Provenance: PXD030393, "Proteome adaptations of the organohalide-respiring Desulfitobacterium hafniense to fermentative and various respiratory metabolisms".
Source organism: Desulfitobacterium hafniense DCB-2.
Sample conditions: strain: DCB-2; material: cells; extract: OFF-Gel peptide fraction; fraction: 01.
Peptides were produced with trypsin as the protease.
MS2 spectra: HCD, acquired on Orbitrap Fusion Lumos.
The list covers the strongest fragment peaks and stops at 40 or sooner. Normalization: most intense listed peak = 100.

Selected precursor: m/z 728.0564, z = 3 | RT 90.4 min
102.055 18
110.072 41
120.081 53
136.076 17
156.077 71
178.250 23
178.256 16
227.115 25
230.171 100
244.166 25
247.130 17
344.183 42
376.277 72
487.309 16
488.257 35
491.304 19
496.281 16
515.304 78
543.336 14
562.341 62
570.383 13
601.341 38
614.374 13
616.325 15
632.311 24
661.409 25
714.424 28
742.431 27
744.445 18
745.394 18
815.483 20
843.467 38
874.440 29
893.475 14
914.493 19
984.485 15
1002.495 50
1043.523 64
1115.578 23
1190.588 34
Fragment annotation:
y1: 376.277
y2: 491.304
y3: 562.341
y4: 661.409
b2: 515.304
b7: 1043.523
b8: 1190.588
y5-CH4SO: 744.445
y6-CH4SO: 815.483
a2: 487.309
E immonium: 102.055
F immonium: 120.081
intact tag: 230.171
Ranked matches:
1. [TMT6plex]-GK[Succinyl]PTNSEFIAM[Oxidation]VADK[TMT6plex] (prob. 90%)
Monoisotopic mass: 2181.1393 Da
Mass error: +3.7 ppm
Backbone bonds with an ion: 7 of 14
From protein: Stage 0 sporulation protein A homolog (Dhaf_3481, B8FQ38)